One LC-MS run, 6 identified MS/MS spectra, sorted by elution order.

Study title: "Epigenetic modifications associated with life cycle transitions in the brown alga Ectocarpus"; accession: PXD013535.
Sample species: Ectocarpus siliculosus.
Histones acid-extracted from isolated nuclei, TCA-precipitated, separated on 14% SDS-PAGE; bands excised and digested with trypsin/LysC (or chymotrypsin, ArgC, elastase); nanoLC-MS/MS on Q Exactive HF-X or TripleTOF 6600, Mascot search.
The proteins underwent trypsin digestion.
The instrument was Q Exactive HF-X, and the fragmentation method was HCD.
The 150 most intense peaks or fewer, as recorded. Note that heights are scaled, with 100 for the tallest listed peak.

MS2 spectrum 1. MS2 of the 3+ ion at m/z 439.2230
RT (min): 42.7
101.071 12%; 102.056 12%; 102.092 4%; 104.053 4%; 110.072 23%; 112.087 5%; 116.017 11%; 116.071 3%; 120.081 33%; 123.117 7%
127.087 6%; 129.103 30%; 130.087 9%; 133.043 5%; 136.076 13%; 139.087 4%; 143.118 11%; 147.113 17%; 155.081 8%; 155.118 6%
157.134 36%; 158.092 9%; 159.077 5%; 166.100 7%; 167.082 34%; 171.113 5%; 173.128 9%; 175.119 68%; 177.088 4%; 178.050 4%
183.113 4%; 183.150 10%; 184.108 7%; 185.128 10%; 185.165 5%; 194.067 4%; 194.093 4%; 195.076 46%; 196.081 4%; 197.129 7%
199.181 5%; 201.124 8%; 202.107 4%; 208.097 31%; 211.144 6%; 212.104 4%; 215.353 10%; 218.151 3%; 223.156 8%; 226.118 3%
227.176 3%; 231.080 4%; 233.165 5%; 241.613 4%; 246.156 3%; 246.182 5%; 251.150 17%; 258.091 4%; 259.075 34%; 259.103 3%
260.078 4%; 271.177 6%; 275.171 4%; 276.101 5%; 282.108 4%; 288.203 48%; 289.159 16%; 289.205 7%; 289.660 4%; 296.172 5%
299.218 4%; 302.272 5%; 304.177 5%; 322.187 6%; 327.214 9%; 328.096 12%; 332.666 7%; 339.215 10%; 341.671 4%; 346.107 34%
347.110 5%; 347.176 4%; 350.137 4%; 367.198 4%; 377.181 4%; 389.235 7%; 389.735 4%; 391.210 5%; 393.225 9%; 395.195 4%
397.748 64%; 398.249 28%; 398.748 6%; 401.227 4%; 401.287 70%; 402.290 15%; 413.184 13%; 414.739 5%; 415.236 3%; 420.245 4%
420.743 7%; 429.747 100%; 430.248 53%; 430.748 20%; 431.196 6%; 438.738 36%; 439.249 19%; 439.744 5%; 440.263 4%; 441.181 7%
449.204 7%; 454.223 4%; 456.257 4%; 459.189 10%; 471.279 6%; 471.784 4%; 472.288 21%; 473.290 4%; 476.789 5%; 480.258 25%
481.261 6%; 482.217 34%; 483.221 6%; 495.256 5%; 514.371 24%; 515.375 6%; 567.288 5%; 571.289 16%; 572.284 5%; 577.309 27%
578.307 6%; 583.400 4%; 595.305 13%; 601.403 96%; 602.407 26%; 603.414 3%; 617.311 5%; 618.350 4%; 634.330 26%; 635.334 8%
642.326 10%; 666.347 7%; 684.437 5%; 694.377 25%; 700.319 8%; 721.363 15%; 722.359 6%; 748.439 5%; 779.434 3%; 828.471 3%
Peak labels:
175.119 → y_1 +R
246.156 → y_2 +A
393.225 → y_3 +F
480.258 → y_4 +S
577.309 → y_5 +P
289.159 → y_5++
634.330 → y_6 +G
721.363 → y_7 +S
251.150 → b_2 +HL
322.187 → b_3 +A
482.217 → b_4 +C[Carbamidomethyl]
241.613 → b_4++
595.305 → b_5 +L
341.671 → b_6++ +S
158.092 → y_1-NH3
304.177 → b_3-H2O
332.666 → b_6-H2O++
223.156 → a_2
454.223 → a_4
110.072 → imm(H)
112.087 → imm(R-NH3)
120.081 → imm(F)
133.043 → imm(C(cam))
289.660 → y_5++ M+1
481.261 → y_4 M+1
483.221 → b_4 M+1
578.307 → y_5 M+1
635.334 → y_6 M+1
Peptide call: HLAC[Carbamidomethyl]LSGPSFAR, probability 99%
Protein: Glycerol-3-phosphate dehydrogenase [NAD(+)] (GPD, D7FY39)

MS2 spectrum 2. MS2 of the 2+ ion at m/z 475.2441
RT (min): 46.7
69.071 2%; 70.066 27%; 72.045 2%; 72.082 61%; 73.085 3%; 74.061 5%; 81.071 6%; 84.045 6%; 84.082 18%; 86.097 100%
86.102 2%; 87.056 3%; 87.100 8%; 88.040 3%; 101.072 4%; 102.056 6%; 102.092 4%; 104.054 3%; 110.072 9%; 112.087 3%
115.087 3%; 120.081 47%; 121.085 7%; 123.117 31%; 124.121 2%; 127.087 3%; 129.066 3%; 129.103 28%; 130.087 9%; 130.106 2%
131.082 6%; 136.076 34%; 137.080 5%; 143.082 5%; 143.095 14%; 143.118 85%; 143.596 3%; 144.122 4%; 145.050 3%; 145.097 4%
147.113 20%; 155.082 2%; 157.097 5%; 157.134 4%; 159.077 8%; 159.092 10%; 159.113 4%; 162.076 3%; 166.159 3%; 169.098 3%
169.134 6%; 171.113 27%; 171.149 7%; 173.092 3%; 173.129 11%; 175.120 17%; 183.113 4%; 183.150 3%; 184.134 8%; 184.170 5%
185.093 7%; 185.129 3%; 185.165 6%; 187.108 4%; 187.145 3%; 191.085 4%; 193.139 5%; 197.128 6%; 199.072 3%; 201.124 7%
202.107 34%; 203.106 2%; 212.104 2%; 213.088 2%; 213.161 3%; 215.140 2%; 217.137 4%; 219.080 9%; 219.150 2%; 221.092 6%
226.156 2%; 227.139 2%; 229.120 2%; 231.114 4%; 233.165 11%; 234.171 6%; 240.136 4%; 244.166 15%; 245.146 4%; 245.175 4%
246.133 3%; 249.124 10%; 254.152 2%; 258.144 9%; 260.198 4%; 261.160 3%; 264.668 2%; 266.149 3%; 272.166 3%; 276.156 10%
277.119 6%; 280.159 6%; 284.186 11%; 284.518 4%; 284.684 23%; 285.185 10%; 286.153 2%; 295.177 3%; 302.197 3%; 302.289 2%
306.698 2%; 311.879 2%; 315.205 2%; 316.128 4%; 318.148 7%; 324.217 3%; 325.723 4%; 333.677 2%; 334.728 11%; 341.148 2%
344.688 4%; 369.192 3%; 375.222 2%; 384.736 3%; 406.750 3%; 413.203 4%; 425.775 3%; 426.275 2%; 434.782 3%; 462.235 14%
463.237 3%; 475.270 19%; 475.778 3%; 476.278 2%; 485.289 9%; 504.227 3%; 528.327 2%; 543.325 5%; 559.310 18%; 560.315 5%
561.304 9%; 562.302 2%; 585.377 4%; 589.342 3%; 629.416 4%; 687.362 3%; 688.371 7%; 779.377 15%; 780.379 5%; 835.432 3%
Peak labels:
147.113 → y_1 +K
276.156 → y_2 +E
462.235 → y_3 +W
561.304 → y_4 +V
779.377 → y_6 +SM
171.113 → b_2 +AV
258.144 → b_3 +S
129.103 → y_1-H2O
130.087 → y_1-NH3
240.136 → b_3-H2O
143.118 → a_2
318.148 → int. VSM
504.227 → int. SMVW
72.082 → imm(V)
84.045 → imm(E-H2O)
84.082 → imm(K-NH3)
102.056 → imm(E)
104.054 → imm(M)
159.092 → imm(W)
73.085 → imm(V) M+1
130.106 → y_1-H2O M+1
144.122 → a_2 M+1
463.237 → y_3 M+1
562.302 → y_4 M+1
780.379 → y_6 M+1
Peptide call: AVSMVWEK, probability 99%
Protein: Potassium channel tetramerisation-type BTB domain-containing protein (Esi_0004_0222, D8LMI2)

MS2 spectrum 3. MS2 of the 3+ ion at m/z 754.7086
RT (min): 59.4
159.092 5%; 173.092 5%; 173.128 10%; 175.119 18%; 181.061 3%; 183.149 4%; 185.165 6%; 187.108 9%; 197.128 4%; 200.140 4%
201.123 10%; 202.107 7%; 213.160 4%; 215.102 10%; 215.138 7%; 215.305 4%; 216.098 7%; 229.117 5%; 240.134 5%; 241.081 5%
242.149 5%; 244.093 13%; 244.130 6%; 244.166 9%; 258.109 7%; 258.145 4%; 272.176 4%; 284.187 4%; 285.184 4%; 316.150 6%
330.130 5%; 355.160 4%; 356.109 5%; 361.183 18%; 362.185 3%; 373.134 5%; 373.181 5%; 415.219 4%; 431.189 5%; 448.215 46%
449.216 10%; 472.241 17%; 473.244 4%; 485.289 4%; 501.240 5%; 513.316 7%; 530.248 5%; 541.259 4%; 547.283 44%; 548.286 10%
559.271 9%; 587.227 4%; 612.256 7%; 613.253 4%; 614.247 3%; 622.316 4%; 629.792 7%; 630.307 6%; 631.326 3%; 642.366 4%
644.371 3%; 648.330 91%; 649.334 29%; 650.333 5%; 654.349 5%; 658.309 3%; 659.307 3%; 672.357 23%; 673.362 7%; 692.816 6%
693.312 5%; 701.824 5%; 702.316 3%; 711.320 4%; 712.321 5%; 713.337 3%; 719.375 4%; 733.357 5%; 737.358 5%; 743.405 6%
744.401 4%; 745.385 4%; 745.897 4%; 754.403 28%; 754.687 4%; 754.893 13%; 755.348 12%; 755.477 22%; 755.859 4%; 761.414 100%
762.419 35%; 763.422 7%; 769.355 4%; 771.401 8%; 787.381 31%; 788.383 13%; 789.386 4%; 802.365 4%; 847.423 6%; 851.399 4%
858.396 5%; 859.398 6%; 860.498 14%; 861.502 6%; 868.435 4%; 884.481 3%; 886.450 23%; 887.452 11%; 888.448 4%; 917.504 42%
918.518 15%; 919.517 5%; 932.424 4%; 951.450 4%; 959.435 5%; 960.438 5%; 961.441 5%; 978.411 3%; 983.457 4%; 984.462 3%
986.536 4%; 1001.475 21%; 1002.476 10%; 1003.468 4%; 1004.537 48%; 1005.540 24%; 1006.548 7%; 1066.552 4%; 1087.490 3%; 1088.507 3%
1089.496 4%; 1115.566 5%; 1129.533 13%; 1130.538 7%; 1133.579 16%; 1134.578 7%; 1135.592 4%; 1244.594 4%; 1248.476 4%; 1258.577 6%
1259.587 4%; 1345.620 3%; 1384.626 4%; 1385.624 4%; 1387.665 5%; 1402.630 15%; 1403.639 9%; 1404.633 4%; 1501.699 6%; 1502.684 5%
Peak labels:
175.119 → y_1 +R
361.183 → y_3 +GE
448.215 → y_4 +S
547.283 → y_5 +V
648.330 → y_6 +T
761.414 → y_7 +L
917.504 → y_9 +GV
1004.537 → y_10 +S
1133.579 → y_11 +E
631.326 → y_12++ +Q
258.145 → b_2 +KE
472.241 → b_4 +DV
559.271 → b_5 +S
672.357 → b_6 +I
787.381 → b_7 +D
886.450 → b_8 +V
1001.475 → b_9 +D
501.240 → b_9++
1129.533 → b_10 +Q
1258.577 → b_11 +E
629.792 → b_11++
1345.620 → b_12 +S
1402.630 → b_13 +G
701.824 → b_13++
1501.699 → b_14 +V
431.189 → y_4-NH3
216.098 → y_4-NH3++
743.405 → y_7-H2O
1115.566 → y_11-H2O
622.316 → y_12-H2O++
240.134 → b_2-H2O
355.160 → b_3-H2O
541.259 → b_5-H2O
654.349 → b_6-H2O
868.435 → b_8-H2O
983.457 → b_9-H2O
1384.626 → b_13-H2O
692.816 → b_13-H2O++
173.128 → int. SI-CO
185.165 → int. VL-CO
187.108 → int. VS
197.128 → int. LT-H2O
201.123 → int. SI
213.160 → int. VL
215.102 → int. DV
215.138 → int. LT
229.117 → int. ID
244.093 → int. DQ
244.130 → int. SGV
258.109 → int. QE
316.150 → int. SID
330.130 → int. DVD
373.134 → int. DQE
415.219 → int. DVSI
362.185 → y_3 M+1
449.216 → y_4 M+1
473.244 → b_4 M+1
548.286 → y_5 M+1
649.334 → y_6 M+1
650.333 → y_6 M+2
673.362 → b_6 M+1
693.312 → b_13-H2O++ M+1
762.419 → y_7 M+1
763.422 → y_7 M+2
788.383 → b_7 M+1
789.386 → b_7 M+2
887.452 → b_8 M+1
888.448 → b_8 M+2
984.462 → b_9-H2O M+1
1002.476 → b_9 M+1
1005.540 → y_10 M+1
1006.548 → y_10 M+2
1130.538 → b_10 M+1
1134.578 → y_11 M+1
1259.587 → b_11 M+1
1385.624 → b_13-H2O M+1
1403.639 → b_13 M+1
1404.633 → b_13 M+2
Peptide call: KEDVSIDVDQESGVLTVSGER, probability 99%
Protein: Small heat shock protein heat shock protein 20 (HSP20, D7FUU6)

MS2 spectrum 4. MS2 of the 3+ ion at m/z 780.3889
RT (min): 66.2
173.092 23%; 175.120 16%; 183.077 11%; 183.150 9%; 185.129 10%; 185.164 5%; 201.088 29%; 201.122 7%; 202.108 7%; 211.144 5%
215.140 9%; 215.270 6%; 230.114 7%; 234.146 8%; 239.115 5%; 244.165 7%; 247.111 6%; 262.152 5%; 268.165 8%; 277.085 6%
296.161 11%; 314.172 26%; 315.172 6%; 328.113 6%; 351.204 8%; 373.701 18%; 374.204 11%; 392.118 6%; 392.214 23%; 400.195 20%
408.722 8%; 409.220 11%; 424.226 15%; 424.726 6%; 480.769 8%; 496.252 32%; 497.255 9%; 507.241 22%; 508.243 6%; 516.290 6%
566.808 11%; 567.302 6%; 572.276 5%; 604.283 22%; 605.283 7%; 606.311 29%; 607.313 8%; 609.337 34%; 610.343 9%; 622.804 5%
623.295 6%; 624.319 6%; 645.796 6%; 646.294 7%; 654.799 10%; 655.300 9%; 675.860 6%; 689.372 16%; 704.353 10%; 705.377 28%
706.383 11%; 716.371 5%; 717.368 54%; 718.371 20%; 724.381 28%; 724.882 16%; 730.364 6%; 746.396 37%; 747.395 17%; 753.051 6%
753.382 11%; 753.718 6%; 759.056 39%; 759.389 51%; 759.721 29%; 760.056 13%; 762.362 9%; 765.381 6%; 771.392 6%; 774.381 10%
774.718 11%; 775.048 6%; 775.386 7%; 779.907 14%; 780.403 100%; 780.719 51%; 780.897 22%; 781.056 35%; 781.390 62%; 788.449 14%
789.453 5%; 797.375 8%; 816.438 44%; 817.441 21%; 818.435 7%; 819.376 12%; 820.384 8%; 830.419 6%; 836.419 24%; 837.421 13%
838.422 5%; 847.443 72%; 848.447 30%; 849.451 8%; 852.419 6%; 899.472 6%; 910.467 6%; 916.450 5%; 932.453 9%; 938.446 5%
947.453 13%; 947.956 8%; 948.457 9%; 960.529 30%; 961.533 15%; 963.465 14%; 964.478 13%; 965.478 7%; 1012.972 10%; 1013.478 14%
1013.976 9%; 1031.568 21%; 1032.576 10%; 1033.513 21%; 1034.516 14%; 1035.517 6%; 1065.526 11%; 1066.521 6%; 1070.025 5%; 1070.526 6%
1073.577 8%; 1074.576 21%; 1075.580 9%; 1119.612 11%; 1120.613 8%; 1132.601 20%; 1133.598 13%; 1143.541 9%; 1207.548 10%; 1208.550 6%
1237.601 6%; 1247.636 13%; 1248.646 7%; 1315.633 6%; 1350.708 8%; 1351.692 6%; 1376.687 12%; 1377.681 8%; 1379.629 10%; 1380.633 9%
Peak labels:
175.120 → y_1 +R
262.152 → y_2 +S
409.220 → y_3 +F
496.252 → y_4 +S
609.337 → y_5 +L
746.396 → y_6 +H
373.701 → y_6++
847.443 → y_7 +T
424.226 → y_7++
960.529 → y_8 +I
480.769 → y_8++
1031.568 → y_9 +A
516.290 → y_9++
1132.601 → y_10 +T
566.808 → y_10++
1247.636 → y_11 +D
624.319 → y_11++
1376.687 → y_12 +E
762.362 → y_13++ +M[Oxidation]
400.195 → b_4
604.283 → b_6 +FG
717.368 → b_7 +I
816.438 → b_8 +V
408.722 → b_8++
963.465 → b_9 +M[Oxidation]
1207.548 → b_11 +ED
654.799 → b_12++ +T
1379.629 → b_13 +A
797.375 → b_15++ +IT
830.419 → y_7-NH3
730.364 → y_13-CH4SO++
899.472 → b_9-CH4SO
1143.541 → b_11-CH4SO
645.796 → b_12-H2O++
646.294 → b_12-NH3++
1315.633 → b_13-CH4SO
689.372 → a_7
759.056 → p-CH4SO+++
774.381 → p-H2O+++
173.092 → int. TA
185.129 → int. AI
201.122 → int. LS
215.140 → int. IT
239.115 → int. TH
247.111 → int. VM[Oxidation]
277.085 → int. M[Oxidation]E
374.204 → y_6++ M+1
424.726 → y_7++ M+1
497.255 → y_4 M+1
605.283 → b_6 M+1
610.343 → y_5 M+1
655.300 → b_12++ M+1
718.371 → b_7 M+1
747.395 → y_6 M+1
759.389 → p-CH4SO+++ M+1
759.721 → p-CH4SO+++ M+2
760.056 → p-CH4SO+++ M+3
774.718 → p-H2O+++ M+1
775.048 → p-H2O+++ M+2
775.386 → p-H2O+++ M+3
817.441 → b_8 M+1
848.447 → y_7 M+1
849.451 → y_7 M+2
961.533 → y_8 M+1
1032.576 → y_9 M+1
1133.598 → y_10 M+1
1208.550 → b_11 M+1
1248.646 → y_11 M+1
1377.681 → y_12 M+1
1380.633 → b_13 M+1
Peptide call: RAGDFGIVM[Oxidation]EDTAITHLSFSR, probability 99%
Protein: Prohibitin (Phb2, D7G0Y3)
Probably co-isolated: EALMTTVHAM[Oxidation]TATQMVVDGTSK, 3+, precursor 780.04. Ions: b_2 201.088, y_2 234.146, b_3 314.172, y_4 392.214, y_5 507.241, y_6 606.311, y_7 705.377, y_8 836.419, y_9 964.478, y_10 1065.526

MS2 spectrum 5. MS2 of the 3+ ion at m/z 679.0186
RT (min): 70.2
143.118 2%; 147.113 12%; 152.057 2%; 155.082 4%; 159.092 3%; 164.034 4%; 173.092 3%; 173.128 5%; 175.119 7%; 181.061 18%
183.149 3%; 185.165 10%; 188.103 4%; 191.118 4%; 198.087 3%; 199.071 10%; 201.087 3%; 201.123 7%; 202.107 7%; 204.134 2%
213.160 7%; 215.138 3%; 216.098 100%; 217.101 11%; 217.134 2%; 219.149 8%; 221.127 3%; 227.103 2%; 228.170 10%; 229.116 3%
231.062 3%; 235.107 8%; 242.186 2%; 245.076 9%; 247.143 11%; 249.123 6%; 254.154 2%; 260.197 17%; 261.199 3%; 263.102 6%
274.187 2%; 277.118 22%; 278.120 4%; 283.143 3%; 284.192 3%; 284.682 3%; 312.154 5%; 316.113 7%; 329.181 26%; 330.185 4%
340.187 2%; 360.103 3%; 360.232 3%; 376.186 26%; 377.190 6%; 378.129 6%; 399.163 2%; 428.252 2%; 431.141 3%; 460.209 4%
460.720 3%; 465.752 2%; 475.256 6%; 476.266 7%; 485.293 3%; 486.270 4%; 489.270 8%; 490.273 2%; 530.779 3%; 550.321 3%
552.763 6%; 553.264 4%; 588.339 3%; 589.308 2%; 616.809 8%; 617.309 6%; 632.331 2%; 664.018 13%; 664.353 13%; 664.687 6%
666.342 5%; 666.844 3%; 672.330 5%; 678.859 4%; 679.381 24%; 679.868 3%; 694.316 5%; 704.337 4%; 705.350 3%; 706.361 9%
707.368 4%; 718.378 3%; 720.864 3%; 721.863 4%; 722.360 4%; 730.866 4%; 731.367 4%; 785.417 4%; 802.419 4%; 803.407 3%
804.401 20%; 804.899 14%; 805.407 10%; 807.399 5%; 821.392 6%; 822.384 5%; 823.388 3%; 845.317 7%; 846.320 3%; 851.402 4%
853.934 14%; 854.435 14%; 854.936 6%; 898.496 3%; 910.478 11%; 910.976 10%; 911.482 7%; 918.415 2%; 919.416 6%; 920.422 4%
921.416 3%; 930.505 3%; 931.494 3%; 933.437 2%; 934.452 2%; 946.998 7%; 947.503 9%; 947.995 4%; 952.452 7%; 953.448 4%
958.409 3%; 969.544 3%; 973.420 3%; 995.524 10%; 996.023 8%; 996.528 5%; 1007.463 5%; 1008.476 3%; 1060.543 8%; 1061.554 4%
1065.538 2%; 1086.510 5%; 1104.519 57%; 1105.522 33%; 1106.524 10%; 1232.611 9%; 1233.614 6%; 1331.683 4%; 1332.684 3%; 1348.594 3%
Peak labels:
147.113 → y_1 +K
260.197 → y_2 +L
476.266 → y_4 +TD
706.361 → y_6 +TE
821.392 → y_7 +D
1007.463 → y_8 +W
1104.519 → y_9 +P
552.763 → y_9++
1232.611 → y_10 +K
616.809 → y_10++
1331.683 → y_11 +V
666.342 → y_11++
730.866 → y_12++ +E
804.401 → y_13++ +F
853.934 → y_14++ +V
910.478 → y_15++ +I
216.098 → b_2 +SQ
329.181 → b_3 +I
428.252 → b_4 +V
242.186 → y_2-H2O
1086.510 → y_9-H2O
721.863 → y_12-H2O++
198.087 → b_2-H2O
199.071 → b_2-NH3
312.154 → b_3-NH3
785.417 → b_7-H2O
188.103 → a_2
185.165 → int. IV-CO
201.123 → int. EV-CO
213.160 → int. IV
219.149 → int. VF-CO
228.170 → int. VK
229.116 → int. EV
247.143 → int. VF
249.123 → int. FE-CO
277.118 → int. FE
376.186 → int. VFE
399.163 → int. PWD
475.256 → int. VFEV
489.270 → int. IVFE
159.092 → imm(W)
217.101 → b_2 M+1
261.199 → y_2 M+1
278.120 → int. FE M+1
330.185 → b_3 M+1
377.190 → int. VFE M+1
490.273 → int. IVFE M+1
553.264 → y_9++ M+1
617.309 → y_10++ M+1
666.844 → y_11++ M+1
707.368 → y_6 M+1
722.360 → y_12-H2O++ M+1
731.367 → y_12++ M+1
804.899 → y_13++ M+1
805.407 → y_13++ M+2
854.435 → y_14++ M+1
854.936 → y_14++ M+2
910.976 → y_15++ M+1
911.482 → y_15++ M+2
1008.476 → y_8 M+1
1105.522 → y_9 M+1
1106.524 → y_9 M+2
1233.614 → y_10 M+1
1332.684 → y_11 M+1
Peptide call: SQIVFEVKPWDTETDLK, probability 99%
Probably co-isolated: EADLDKNNALTFDEWVR, 3+, precursor 679.33. Ions: y_1 175.119, b_2 201.087, y_2 274.187, b_3 316.113, y_4 589.308, y_5 704.337, y_6 851.402, y_7 952.452, y_8 1065.538

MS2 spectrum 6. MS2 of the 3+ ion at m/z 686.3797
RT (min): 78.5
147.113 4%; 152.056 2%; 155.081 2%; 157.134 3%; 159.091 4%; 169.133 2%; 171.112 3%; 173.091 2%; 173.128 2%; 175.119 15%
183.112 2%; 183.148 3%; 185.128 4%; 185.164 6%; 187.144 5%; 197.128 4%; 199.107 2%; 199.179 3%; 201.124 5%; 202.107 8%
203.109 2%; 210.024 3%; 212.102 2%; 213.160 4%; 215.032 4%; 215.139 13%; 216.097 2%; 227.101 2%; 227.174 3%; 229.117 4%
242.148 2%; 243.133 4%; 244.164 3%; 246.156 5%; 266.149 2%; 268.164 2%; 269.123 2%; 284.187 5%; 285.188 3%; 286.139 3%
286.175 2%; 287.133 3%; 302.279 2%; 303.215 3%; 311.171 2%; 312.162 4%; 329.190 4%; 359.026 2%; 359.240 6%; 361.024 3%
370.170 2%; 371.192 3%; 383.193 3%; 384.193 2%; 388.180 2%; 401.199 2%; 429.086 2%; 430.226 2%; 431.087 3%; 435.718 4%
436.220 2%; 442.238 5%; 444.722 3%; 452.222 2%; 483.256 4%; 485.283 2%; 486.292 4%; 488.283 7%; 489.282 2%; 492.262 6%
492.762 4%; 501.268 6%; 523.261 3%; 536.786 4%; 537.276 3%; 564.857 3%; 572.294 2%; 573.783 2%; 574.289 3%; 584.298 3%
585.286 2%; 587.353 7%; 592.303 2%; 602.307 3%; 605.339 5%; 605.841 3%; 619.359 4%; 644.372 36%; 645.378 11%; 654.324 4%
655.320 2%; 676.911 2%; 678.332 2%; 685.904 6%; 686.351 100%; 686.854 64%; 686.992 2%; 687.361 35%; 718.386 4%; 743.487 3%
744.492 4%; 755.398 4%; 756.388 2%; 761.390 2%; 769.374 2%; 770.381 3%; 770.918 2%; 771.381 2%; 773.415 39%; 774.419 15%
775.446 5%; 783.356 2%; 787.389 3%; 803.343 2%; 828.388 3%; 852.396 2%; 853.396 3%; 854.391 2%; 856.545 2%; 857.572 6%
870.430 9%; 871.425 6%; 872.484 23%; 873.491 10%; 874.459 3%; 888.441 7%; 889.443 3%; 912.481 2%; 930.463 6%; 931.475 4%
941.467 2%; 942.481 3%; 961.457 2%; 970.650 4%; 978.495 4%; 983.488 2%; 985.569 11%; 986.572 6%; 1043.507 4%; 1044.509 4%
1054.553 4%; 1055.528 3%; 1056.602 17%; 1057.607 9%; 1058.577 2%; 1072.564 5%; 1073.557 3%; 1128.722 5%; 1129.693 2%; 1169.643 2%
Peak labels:
175.119 → y_1 +R
246.156 → y_2 +A
359.240 → y_3 +L
488.283 → y_4 +E
587.353 → y_5 +V
644.372 → y_6 +G
773.415 → y_7 +E
872.484 → y_8 +V
985.569 → y_9 +L
1056.602 → y_10 +A
215.139 → b_2 +LT
430.226 → b_4 +NT
501.268 → b_5 +A
787.389 → b_8 +TGQ
888.441 → b_9 +T
1072.564 → b_11 +IA
755.398 → y_7-H2O
756.388 → y_7-NH3
197.128 → b_2-H2O
311.171 → b_3-H2O
483.256 → b_5-H2O
584.298 → b_6-H2O
585.286 → b_6-NH3
870.430 → b_9-H2O
1054.553 → b_11-H2O
1055.528 → b_11-NH3
187.144 → a_2
155.081 → int. TA-H2O
157.134 → int. IA-CO
173.091 → int. TA
185.128 → int. IA
185.164 → int. LV-CO
201.124 → int. VE-CO
213.160 → int. LV
216.097 → int. TN
229.117 → int. VE
243.133 → int. EL
268.164 → int. TIA-H2O
269.123 → int. NTA-H2O
286.139 → int. VEG
286.175 → int. TIA
287.133 → int. NTA
388.180 → int. TNTA
489.282 → y_4 M+1
645.378 → y_6 M+1
774.419 → y_7 M+1
871.425 → b_9-H2O M+1
873.491 → y_8 M+1
889.443 → b_9 M+1
986.572 → y_9 M+1
1057.607 → y_10 M+1
1073.557 → b_11 M+1
Peptide call: LTNTATGQTIALVEGVELAR, probability 99%
Protein: Uncharacterized protein (Esi_0342_0034, D7FYF1)